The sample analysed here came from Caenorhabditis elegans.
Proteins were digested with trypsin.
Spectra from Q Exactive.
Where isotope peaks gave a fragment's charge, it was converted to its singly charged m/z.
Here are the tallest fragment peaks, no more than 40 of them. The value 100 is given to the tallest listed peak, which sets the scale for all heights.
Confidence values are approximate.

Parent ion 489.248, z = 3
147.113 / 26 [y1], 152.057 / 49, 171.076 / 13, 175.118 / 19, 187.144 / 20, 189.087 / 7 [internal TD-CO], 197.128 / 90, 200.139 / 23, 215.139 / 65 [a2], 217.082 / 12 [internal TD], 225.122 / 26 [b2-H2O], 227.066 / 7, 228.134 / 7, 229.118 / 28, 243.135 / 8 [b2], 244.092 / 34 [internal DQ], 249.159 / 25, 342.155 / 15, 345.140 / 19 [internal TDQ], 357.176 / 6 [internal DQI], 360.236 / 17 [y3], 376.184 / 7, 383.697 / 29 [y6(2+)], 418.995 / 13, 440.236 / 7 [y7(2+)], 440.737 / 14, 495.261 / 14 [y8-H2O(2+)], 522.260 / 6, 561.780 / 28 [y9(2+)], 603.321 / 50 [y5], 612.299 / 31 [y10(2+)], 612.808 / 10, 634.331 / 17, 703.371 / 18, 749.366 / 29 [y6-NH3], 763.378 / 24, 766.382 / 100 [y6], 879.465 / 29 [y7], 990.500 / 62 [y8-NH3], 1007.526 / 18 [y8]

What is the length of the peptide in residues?
The peptide is 12 residues long.

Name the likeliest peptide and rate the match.
ELTDQIYNEGRK, very strong

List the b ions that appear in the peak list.
b2.

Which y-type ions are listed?
y1, y3, y5, y6, y7, y8, y9 and y10.